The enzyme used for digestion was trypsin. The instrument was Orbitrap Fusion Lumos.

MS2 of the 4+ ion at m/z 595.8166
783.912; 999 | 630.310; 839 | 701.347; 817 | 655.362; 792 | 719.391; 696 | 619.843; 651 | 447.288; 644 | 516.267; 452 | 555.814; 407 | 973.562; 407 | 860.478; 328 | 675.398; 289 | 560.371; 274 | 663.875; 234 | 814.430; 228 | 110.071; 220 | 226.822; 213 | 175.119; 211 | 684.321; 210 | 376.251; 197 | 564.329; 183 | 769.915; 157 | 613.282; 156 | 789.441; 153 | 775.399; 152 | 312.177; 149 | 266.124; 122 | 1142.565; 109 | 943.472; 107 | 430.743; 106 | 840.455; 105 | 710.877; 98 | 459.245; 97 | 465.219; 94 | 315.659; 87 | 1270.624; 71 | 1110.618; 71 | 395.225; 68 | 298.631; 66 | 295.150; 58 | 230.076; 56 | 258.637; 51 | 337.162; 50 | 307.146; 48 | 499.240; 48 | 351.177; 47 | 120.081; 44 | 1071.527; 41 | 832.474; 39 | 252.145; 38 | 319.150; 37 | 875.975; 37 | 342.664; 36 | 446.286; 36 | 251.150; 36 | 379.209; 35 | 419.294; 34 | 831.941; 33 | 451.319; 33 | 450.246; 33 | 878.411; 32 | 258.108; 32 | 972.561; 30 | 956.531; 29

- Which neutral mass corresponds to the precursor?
  Subtract 1.00728 from the m/z and multiply the result by 4: 2379.237 Da.

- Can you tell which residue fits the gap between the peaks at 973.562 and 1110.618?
  That is a gap of 137.056, so it matches histidine (H) (residue mass 137.059).

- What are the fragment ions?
  783.912 is b12²⁺; 630.310 is y5; 701.347 is y6; 655.362 is b10²⁺; 719.391 is b11²⁺; 619.843 is b9²⁺; 447.288 is b2; 516.267 is y4; 555.814 is b8²⁺; 973.562 is b7; 860.478 is b6; 675.398 is b4; 560.371 is b3; 814.430 is y7; 110.071 is immonium H; 175.119 is y1; 684.321 is y6-NH3; 376.251 is b1; 613.282 is y5-NH3; 789.441 is b5; 775.399 is b12-NH3²⁺; 312.177 is y2; 266.124 is int. HQ; 1142.565 is y10; 943.472 is y8; 840.455 is b13²⁺; 710.877 is b11-NH3²⁺; 459.245 is y3; 465.219 is int. HQAQ; 315.659 is y5²⁺; 1270.624 is y11; 1110.618 is b8; 295.150 is y2-NH3; 230.076 is int. DN; 258.637 is y4²⁺; 337.162 is int. HQA; 307.146 is y5-NH3²⁺; 499.240 is y4-NH3; 351.177 is y6²⁺; 120.081 is immonium F; 1071.527 is y9; 875.975 is b14²⁺; 342.664 is y6-NH3²⁺; 251.150 is int. IH; 379.209 is int. IHQ; 419.294 is a2; 831.941 is b13-NH3²⁺; 450.246 is int. AIHQ; 258.108 is int. QE; 956.531 is b7-NH3

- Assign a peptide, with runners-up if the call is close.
    [TMTpro]-AAIDNAIHQAQELANGFHR, probability 99%

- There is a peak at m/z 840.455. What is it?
  m/z 840.455 is identified as b13²⁺, representing the first 13 residues (AAIDNAIHQAQEL), charge 2+.